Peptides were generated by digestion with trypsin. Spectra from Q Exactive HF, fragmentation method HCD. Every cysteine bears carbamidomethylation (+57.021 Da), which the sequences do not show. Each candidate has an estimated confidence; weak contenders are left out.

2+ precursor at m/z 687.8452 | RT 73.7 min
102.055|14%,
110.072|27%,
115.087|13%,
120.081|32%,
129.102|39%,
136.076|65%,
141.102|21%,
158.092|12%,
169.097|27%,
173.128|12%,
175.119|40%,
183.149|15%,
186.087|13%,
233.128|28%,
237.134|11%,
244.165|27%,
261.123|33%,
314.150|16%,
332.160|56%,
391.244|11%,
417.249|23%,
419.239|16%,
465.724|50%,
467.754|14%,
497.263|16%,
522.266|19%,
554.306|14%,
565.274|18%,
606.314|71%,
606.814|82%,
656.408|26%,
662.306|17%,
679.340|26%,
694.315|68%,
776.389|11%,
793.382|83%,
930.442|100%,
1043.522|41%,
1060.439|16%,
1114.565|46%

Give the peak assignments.
930.442 = y7, 793.382 = y6, 606.814 = y10 2+ isotope, 606.314 = y10 2+, 694.315 = y5, 136.076 = immonium Y, 332.160 = b3, 465.724 = y7 2+, 1114.565 = y9, 1043.522 = y8, 175.119 = y1, 261.123 = b2, 120.081 = immonium F, 233.128 = a2, 110.072 = immonium H, 169.097 = PA internal, 141.102 = PA-CO internal, 522.266 = y8 2+, 565.274 = y4, 314.150 = b3-H2O, 419.239 = PALH internal, 102.055 = immonium E, 158.092 = y1-NH3, 237.134 = HV internal

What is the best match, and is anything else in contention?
{"YPALHVEENFR": 0.99}

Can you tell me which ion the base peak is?
The ion observed at m/z 930.442 is y7. It represents the last 7 residues (HVEENFR), charge 1+.

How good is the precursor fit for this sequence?
Calc. m/z 687.8437, error +2.2 ppm.

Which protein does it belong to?
Porphobilinogen deaminase, chloroplastic (HEMC, Q43316, Arabidopsis thaliana), residues 213 to 223; it is shared, with other genes numbering 1.

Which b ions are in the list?
b2 and b3.